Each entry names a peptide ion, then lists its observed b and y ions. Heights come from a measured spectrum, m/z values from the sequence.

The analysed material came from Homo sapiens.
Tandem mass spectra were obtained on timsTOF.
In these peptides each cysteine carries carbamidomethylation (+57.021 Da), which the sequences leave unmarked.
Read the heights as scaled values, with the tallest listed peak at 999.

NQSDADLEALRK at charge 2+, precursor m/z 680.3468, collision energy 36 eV
303.2139 999 y2
487.3351 370 y4
516.2049 467 b5
616.3777 483 y5
729.4617 572 y6
873.3585 548 b8
1117.5848 274 y10

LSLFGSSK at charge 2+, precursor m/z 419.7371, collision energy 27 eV
321.1768 999 y3
378.1983 405 y4
525.2667 612 y5
638.3508 792 y6
725.3828 801 y7

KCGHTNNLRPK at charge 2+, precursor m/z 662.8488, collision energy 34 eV
244.1656 900 y2
289.1329 684 b2
346.1544 567 b3
400.2667 999 y3
584.2609 459 b5
627.3937 702 y5
698.3039 414 b6
741.4366 216 y6
812.3468 540 b7
842.4843 441 y7
925.4308 423 b8
979.5432 540 y8
1036.5647 486 y9
1196.5953 864 y10

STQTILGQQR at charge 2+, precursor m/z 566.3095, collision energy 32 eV
418.1932 707 b4
488.2576 999 y4
601.3416 876 y5
714.4257 853 y6
815.4734 988 y7
943.5320 719 y8

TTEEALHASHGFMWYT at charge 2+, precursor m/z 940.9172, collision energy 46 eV
283.1288 445 y2
332.1452 502 b3
461.1878 312 b4
469.2082 191 y3
532.2249 999 b5
600.2487 52 y4
645.3090 768 b6
747.3171 387 y5
782.3679 115 b7
853.4050 283 b8
940.4371 381 b9
941.3975 277 y7
1028.4294 277 y8
1077.4960 421 b10
1099.4666 127 y9
1134.5175 399 b11
1236.5255 312 y10
1281.5858 294 b12
1349.6095 404 y11
1412.6263 283 b13
1420.6467 225 y12

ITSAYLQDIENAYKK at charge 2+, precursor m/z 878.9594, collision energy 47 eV
373.2082 999 b4
623.3511 525 y5
752.3937 383 y6
892.4411 908 b8
1108.5634 474 y9
1221.6473 535 y10

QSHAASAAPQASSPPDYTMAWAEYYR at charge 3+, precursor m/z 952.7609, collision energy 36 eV
338.1823 281 y2
475.2279 315 b10^2+
495.2310 226 b5
501.2456 331 y3
510.7465 55 b11^2+
554.2625 414 b12^2+
582.2631 232 b6
597.7785 110 b13^2+
630.2882 315 y4
701.3253 364 y5
724.3373 994 b8
821.3900 55 b9
831.8665 999 y13^2+
833.8764 414 b17^2+
875.3825 441 y14^2+
884.4003 696 b18^2+
887.4046 364 y6
949.4486 309 b10
949.9205 690 b19^2+
954.4171 475 y16^2+
958.4418 513 y7
985.4391 386 b20^2+
1020.4857 292 b11
1066.9728 337 y18^2+
1089.4822 585 y8
1107.5178 221 b12
1194.5498 524 b13
1353.5933 127 y10

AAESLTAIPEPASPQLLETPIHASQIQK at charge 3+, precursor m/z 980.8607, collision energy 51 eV
272.1241 489 b3
275.1714 755 y2
359.1561 654 b4
388.2554 518 y3
472.2402 223 b5
573.2878 439 b6
603.3461 65 y5
626.3383 460 y11^2+
644.3250 374 b7
674.3832 417 y6
682.8802 359 y12^2+
739.4223 618 y13^2+
757.4091 417 b8
811.4421 367 y7
851.9780 704 y15^2+
895.4940 510 y16^2+
931.0125 582 y17^2+
979.5389 999 y18^2+
1021.5789 481 y9
1044.0602 467 y19^2+
1092.5865 826 y20^2+
1122.6266 359 y10
1149.1287 597 y21^2+
1184.6472 359 y22^2+
1235.1710 582 y23^2+
1251.6692 359 y11

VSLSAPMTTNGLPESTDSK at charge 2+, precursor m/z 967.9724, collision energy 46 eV
387.2238 330 b4
450.2195 338 y4
458.2609 755 b5
537.2515 999 y5
686.3542 621 b7
763.3469 716 y7
787.4019 362 b8
876.4309 684 y8
933.4524 291 y9
1380.6311 71 y13

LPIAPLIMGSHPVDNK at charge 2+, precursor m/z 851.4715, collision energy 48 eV
324.2282 790 b3
376.1827 405 y3
395.2653 999 b4
475.2511 149 y4
492.3181 628 b5
572.3038 540 y5
605.4021 182 b6
709.3628 391 y6
718.4861 283 b7
796.3948 378 y7
853.4163 277 y8
984.4567 661 y9
993.5801 459 b10
1097.5408 364 y10
1130.6390 338 b11
1210.6249 493 y11
1307.6776 155 y12

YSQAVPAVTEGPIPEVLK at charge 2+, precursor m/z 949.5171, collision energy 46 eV
251.1026 683 b2
379.1612 778 b3
450.1983 999 b4
549.2667 662 b5
585.3607 820 y5
646.3195 736 b6
717.3566 410 b7
795.4975 978 y7
816.4250 210 b8
981.5615 231 y9
1082.6093 494 y10
1181.6776 631 y11
1349.7675 515 y13

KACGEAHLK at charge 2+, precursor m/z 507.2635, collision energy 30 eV
397.2558 621 y3
617.2712 710 b6
654.3569 755 y6
754.3301 999 b7
814.3876 400 y7
885.4247 910 y8